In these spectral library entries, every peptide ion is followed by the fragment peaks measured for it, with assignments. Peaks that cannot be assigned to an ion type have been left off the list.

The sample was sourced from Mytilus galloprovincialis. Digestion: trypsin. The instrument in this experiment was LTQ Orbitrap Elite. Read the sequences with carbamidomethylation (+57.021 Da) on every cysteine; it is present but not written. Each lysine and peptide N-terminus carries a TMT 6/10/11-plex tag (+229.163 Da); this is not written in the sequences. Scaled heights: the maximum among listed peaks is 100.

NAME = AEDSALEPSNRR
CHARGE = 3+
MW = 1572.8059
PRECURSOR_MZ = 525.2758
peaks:
• 102.054[20] = imm. E
• 175.118[33] = y1
• 230.169[32] = tag ion
• 273.212[6] = a1
• 430.249[11] = b2
• 515.269[18] = y9(2+)
• 545.276[56] = b3
• 612.319[48] = y5-17
• 614.295[17] = b4-18
• 629.348[27] = y5
• 632.307[67] = b4
• 675.349[35] = a5
• 703.343[100] = b5
• 741.359[9] = y6-17
• 788.433[10] = a6
• 816.428[17] = b6
• 871.469[6] = y7
//
Assignment confidence: 99%

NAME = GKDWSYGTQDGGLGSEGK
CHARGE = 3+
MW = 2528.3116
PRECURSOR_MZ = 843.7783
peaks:
• 230.170[66] = tag ion
• 376.278[15] = y1
• 433.297[41] = y2
• 562.340[21] = y3
• 649.374[19] = y4
• 706.395[100] = y5
• 759.479[39] = b3
• 819.484[18] = y6
• 876.493[13] = y7
• 933.518[85] = y8
• 1032.588[12] = b5
• 1048.542[31] = y9
• 1176.604[19] = y10
• 1334.666[21] = y12
//
Assignment confidence: 99%

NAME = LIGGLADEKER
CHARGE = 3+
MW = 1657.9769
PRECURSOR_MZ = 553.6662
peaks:
• 158.092[31] = y1-17
• 175.119[44] = y1
• 230.170[100] = tag ion
• 299.173[10] = int. GGLA
• 315.260[30] = a1
• 343.254[31] = b1
• 456.341[12] = b2
• 570.381[51] = b4
• 655.471[11] = a5
• 683.469[19] = b5
• 869.530[22] = b7
• 888.464[10] = y5-17
• 976.524[12] = y6
• 1186.629[11] = y9-17
• 1203.653[67] = y9
• 1316.735[24] = y10
//
Assignment confidence: 99%

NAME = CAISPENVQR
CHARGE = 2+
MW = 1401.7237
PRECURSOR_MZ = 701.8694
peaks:
• 175.119[50] = y1
• 230.170[79] = tag ion
• 286.152[24] = y2-17
• 341.147[27] = int. PEN
• 362.208[32] = a1
• 390.202[38] = b1
• 433.245[16] = a2
• 461.237[49] = b2
• 516.292[27] = y4
• 546.329[25] = a3
• 574.322[49] = b3
• 661.356[100] = b4
• 829.417[53] = y7
• 887.453[55] = b6
• 942.501[53] = y8
• 1001.494[84] = b7
• 1013.534[35] = y9
//
Assignment confidence: 99%

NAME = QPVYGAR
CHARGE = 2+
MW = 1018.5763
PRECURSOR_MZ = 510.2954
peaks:
• 136.076[16] = imm. Y
• 158.092[15] = y1-17
• 175.119[38] = y1
• 230.170[100] = tag ion
• 286.151[10] = y3-17
• 330.234[40] = a1
• 358.229[68] = b1
• 449.216[15] = y4-17
• 455.282[9] = b2
• 526.355[11] = a3
• 554.350[22] = b3
• 645.334[19] = y6-17
• 662.362[86] = y6
• 774.436[24] = b5
//
Assignment confidence: 99%